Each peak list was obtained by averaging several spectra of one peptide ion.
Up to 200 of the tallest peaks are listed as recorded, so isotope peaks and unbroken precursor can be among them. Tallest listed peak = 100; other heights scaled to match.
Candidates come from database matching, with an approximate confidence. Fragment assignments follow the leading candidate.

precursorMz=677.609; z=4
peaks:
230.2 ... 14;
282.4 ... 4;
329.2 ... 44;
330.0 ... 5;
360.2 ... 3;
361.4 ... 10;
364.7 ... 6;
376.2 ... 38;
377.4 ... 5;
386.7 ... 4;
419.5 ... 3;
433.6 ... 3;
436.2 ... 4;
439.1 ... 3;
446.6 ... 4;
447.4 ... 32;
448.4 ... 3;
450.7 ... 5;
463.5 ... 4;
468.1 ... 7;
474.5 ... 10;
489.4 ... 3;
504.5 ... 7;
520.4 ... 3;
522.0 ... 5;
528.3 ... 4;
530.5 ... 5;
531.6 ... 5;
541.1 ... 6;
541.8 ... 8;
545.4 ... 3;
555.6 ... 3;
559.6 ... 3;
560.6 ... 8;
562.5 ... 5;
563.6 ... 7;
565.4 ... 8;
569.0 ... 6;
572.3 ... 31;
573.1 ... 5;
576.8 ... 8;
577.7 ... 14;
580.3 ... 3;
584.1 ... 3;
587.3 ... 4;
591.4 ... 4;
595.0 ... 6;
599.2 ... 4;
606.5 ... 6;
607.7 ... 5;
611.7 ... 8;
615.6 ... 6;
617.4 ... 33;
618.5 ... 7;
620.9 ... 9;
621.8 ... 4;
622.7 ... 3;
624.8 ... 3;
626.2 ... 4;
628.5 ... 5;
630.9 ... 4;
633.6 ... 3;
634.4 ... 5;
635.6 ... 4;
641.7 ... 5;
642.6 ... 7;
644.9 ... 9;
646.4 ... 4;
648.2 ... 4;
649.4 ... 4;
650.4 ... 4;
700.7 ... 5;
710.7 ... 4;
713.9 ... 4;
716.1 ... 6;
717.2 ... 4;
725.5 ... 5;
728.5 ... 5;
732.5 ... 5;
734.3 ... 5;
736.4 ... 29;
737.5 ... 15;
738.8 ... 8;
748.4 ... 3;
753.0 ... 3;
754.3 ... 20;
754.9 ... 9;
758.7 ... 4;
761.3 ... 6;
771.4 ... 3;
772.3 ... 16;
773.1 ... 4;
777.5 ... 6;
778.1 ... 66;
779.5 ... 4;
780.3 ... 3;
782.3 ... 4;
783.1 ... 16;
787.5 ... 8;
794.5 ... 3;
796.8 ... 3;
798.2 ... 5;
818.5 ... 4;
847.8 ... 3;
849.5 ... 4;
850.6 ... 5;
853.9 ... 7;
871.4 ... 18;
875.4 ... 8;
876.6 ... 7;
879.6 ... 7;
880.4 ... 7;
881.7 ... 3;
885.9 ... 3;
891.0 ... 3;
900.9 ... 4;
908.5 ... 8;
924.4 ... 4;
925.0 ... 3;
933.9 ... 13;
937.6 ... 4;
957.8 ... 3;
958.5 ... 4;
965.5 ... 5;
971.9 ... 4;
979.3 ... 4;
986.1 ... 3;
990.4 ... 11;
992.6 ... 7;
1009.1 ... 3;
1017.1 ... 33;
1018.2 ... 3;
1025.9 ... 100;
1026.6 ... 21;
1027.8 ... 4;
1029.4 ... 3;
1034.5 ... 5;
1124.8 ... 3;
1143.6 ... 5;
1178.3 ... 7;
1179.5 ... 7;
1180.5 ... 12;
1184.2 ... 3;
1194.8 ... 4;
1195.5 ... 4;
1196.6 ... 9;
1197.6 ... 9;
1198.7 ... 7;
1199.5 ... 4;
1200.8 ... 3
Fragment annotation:
376.2,y1 +K[+229.1629]
447.4,y2 +A
329.2,y4++ +PL
728.5,y5 +A
783.1,y12++
772.3,b5
871.4,b6 +V
958.5,b7 +S
1143.6,b9 +NA
572.3,b9++
933.9,b15++
990.4,b16++ +L
1025.9,b17++ +A
754.3,b5-H2O
1017.1,b17-H2O++
377.4,y1 M+1
448.4,y2 M+1
Proposed peptide: [+229.1629]-SDINIVSNASC[+57.0215]TTNC[+57.0215]LAPLAK[+229.1629] - fairly high
Molecular formula: C108[13C]8H197N29[15N]2O38S2; Theoretical neutral mass: 2706.4086 Da; Backbone bonds with an ion: 9 of 20; Taxon: Zea mays; Order not shown by the fragments: S1-I5, N8-A9, S10-C15, P18-L19

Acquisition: The sample derives from Zea mays. Fragmentation | CID. Low-resolution MS/MS; allow 0.5 m/z on fragment masses.